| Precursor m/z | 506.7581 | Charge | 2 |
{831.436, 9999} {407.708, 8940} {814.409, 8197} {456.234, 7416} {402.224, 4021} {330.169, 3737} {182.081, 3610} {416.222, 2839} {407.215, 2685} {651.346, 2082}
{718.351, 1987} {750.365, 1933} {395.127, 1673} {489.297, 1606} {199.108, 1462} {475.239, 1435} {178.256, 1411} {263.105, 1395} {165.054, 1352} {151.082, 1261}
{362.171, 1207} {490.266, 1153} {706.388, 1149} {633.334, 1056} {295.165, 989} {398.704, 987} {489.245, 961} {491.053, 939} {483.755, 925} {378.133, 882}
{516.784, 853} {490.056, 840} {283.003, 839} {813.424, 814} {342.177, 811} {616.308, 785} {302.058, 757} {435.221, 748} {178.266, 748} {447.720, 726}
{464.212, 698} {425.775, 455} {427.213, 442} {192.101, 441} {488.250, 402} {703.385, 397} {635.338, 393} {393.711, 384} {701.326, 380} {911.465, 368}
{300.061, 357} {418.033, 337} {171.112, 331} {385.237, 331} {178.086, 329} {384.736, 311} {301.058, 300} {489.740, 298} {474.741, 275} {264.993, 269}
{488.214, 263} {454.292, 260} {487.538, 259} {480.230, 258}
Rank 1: TPYKGGNLY, probability 99%
Chemical formula: C47H69N11O14
Calculated mass: 1011.5025 Da
Precursor mass error: -0.9 ppm
Matched intensity: 58%
Bonds covered: 6 of 8
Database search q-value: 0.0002
Species: Homo sapiens
Observed mass: 1011.502 Da
Ion assignments:
mz,ion
171.112,a2
182.081,y1
199.108,b2
295.165,y2
342.177,int. GGNL
362.171,b3
407.215,b8-H2O^2
407.708,y7^2
416.222,b8^2
447.720,y8-NH3^2
456.234,y8^2
490.266,b4
651.346,y6
701.326,b7-NH3
718.351,b7
813.424,b8-H2O
814.409,y7
831.436,b8
911.465,y8

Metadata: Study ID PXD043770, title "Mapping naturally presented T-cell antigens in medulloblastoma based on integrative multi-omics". The sample under study is from Homo sapiens. Sample conditions: material: brain tumor tissue; clinical group: medulloblastoma; extract: HLA class I immunoprecipitation (W6/32). A protease was not used on the sample before the peptides were measured. Peptides were fragmented with CID and the spectra were recorded on Orbitrap Fusion Lumos.